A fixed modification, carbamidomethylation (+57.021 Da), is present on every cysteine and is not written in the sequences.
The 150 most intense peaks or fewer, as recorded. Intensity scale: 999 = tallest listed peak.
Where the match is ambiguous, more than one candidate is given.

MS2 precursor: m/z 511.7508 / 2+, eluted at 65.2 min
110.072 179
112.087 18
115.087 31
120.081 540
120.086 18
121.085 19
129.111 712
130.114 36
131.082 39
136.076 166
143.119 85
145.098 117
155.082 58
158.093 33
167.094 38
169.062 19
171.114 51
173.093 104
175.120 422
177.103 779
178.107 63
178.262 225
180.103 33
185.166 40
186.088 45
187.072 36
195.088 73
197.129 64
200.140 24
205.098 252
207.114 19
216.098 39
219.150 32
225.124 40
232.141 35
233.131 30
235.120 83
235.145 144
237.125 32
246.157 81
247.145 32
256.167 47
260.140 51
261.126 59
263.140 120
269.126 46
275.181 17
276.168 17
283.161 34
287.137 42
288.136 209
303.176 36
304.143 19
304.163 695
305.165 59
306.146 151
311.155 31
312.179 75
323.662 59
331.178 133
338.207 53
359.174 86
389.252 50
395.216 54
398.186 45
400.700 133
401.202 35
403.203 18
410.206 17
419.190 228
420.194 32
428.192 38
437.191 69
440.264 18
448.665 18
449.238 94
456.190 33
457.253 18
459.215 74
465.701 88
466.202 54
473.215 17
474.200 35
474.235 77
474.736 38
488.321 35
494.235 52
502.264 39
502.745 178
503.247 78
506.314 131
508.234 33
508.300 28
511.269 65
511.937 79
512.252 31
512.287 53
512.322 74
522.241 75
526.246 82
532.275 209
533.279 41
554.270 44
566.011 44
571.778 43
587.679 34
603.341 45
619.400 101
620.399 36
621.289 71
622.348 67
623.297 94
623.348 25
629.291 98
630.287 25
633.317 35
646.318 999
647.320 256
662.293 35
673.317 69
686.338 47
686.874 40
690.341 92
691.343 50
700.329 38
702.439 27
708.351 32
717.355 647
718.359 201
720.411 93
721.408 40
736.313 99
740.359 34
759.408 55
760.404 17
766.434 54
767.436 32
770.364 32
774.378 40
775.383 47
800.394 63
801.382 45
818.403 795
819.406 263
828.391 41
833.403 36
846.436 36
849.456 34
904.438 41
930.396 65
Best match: GFTANLDER
Confidence in the match: almost certain
Other candidates: none close
Modifications: none | Precursor error: +4.1 ppm | Matched intensity: 56% | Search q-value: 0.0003 | Precursor neutral mass: 1021.487 Da | Residues the ladder does not order: G1-F2
Annotation: 175.120 y1; 304.163 y2; 419.190 y3; 532.275 y4; 646.318 y5; 323.662 y5²⁺; 717.355 y6; 818.403 y7; 205.098 b2; 306.146 b3; 158.093 y1-NH3; 287.137 y2-NH3; 629.291 y5-NH3; 700.329 y6-NH3; 800.394 y7-H2O; 801.382 y7-NH3; 400.700 y7-H2O²⁺; 474.235 y8-H2O²⁺; 288.136 b3-H2O; 359.174 b4-H2O; 473.215 b5-H2O; 474.200 b5-NH3; 177.103 a2; 502.745 precursor-H2O²⁺; 145.098 internal TA-CO; 155.082 internal TA-H2O; 173.093 internal TA; 186.088 internal AN; 112.087 immonium R-NH3; 120.081 immonium F; 121.085 immonium F M+1; 178.107 a2 M+1; 305.165 y2 M+1; 401.202 y7-H2O²⁺ M+1; 420.194 y3 M+1; 474.736 y8-H2O²⁺ M+1; 503.247 precursor-H2O²⁺ M+1; 533.279 y4 M+1; 647.320 y5 M+1; 718.359 y6 M+1; 819.406 y7 M+1

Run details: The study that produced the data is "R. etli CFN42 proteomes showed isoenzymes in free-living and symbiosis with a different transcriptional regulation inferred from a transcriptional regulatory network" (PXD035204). The biological source of the sample is Rhizobium etli CFN 42. Experimental condition: strain: CFN42; material: bacteroids from root nodules; setting: symbiosis with Phaseolus vulgaris; time: 18 days post-inoculation. Enzyme used for proteolysis: trypsin. Which instrument and fragmentation? LTQ and HCD.